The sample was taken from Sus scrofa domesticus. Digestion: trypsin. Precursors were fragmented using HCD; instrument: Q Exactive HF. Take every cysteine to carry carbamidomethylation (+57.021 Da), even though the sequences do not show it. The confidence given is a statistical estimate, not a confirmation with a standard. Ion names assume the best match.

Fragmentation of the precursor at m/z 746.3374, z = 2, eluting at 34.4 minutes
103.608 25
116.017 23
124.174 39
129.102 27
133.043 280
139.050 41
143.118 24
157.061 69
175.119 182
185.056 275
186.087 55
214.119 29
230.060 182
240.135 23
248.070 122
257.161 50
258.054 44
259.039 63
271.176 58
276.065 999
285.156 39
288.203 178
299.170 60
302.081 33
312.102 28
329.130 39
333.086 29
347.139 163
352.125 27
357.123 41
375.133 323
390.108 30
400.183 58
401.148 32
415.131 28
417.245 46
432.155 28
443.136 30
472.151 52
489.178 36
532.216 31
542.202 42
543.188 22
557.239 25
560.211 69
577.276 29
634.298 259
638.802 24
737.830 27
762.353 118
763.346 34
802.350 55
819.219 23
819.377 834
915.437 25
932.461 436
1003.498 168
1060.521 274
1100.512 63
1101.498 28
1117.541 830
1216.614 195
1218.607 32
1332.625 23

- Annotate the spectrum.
  175.119 y1 +R; 288.203 y2 +L; 417.245 y3 +E; 577.276 y4 +C; 634.298 y5 +G; 762.353 y6 +Q; 819.377 y7 +G; 932.461 y8 +L; 1003.498 y9 +A; 1060.521 y10 +G; 1117.541 y11 +G; 1216.614 y12 +V; 276.065 b2 +CD; 375.133 b3 +V; 432.155 b4 +G; 489.178 b5 +G; 560.211 b6 +A; 271.176 y2-NH3; 802.350 y7-NH3; 915.437 y8-NH3; 1100.512 y11-NH3; 258.054 b2-H2O; 357.123 b3-H2O; 542.202 b6-H2O; 133.043 a1; 248.070 a2; 347.139 a3; 532.216 a6; 737.830 prec-NH3++; 186.087 internal GQ; 214.119 internal VGG; 285.156 internal VGGA; 299.170 internal LGQ

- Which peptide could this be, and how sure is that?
  CDVGGALGQGCELR
ID confidence: 0.99